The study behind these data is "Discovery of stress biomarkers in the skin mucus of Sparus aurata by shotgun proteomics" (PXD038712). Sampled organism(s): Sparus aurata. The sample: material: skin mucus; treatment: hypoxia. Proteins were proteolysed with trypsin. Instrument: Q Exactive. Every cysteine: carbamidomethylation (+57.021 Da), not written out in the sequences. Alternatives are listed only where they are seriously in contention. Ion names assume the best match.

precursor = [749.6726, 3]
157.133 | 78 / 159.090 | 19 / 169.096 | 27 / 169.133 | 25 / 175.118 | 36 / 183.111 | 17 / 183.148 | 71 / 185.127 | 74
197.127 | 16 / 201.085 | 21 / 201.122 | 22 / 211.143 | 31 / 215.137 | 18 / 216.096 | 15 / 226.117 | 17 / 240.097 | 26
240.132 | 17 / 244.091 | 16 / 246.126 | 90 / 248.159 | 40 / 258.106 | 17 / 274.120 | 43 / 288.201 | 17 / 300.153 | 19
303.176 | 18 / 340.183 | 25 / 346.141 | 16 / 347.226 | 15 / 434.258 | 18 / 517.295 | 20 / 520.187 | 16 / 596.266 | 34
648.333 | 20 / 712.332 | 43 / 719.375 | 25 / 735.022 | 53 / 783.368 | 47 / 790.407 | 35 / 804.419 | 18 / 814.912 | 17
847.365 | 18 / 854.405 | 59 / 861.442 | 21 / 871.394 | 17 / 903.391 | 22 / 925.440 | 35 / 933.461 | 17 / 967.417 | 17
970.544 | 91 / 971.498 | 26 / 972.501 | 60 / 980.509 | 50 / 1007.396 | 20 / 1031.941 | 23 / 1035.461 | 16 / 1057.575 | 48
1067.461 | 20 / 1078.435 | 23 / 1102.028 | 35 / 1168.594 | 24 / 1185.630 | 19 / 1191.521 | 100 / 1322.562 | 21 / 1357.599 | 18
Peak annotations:
a2	157.133
b2	185.127
y2	248.159
MAA internal	274.120
y3	347.226
y4	434.258
y5-64	517.295
b10^2	596.266
y6-64	648.333
y6	712.332
y7-64	719.375
y7	783.368
y8-64	790.407
y8	854.405
y9-64	861.442
y16-64^2	871.394
y16^2	903.391
y9	925.440
y17^2	967.417
y18^2	1031.941
y19-64^2	1035.461
y19^2	1067.461
b10	1191.521
b11	1322.562
ID: LAEQAERYDDMAAAMM(+15.99)SVTK
Match confidence: 65%
Lower-ranked matches: LAEQAERYDDMAAAM(+15.99)MSVTK [35%]
The doubt is over which residue is modified.
From protein: Tyrosine 3-monooxygenase/tryptophan 5-monooxygenase activation protein, beta polypeptide like (LOC115567184, A0A671V5M6)
Protein positions: 15-34